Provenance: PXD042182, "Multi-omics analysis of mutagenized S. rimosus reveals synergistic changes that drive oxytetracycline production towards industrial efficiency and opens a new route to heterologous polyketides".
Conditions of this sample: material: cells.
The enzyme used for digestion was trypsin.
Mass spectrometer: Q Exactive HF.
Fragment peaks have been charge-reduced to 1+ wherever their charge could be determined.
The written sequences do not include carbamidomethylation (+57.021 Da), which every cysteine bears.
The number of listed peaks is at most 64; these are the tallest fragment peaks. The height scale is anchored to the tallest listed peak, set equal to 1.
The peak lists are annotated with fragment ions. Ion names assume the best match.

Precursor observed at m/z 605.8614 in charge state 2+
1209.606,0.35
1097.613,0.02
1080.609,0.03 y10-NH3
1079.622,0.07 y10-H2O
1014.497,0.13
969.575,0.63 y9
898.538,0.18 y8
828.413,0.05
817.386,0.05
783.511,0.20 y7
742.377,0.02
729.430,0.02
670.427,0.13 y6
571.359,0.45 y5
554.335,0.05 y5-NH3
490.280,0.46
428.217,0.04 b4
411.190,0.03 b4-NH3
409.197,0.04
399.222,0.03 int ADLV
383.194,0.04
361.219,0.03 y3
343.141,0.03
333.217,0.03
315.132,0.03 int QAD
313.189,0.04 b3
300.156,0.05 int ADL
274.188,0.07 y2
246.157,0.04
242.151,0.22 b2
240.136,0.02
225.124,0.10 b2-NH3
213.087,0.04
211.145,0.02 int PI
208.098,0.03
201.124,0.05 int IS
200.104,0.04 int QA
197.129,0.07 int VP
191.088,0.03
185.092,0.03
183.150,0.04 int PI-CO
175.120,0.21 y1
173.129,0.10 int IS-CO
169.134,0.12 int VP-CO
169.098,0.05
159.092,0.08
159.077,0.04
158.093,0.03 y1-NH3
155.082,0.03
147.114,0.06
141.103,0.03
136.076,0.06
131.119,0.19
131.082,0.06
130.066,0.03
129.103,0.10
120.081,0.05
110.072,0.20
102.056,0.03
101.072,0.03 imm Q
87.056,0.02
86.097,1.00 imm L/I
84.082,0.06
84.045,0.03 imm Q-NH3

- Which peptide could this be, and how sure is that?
  1. IQADLVPISVR | confident

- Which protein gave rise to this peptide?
  3-oxoadipyl-CoA/3-oxo-5,6-dehydrosuberyl-CoA thiolase (paaJ3, A0ABY3YWU4), residues 193 to 203.

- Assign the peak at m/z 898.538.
  The peak at m/z 898.538 is assigned to y8, which represents the last 8 residues (DLVPISVR), charge 1+.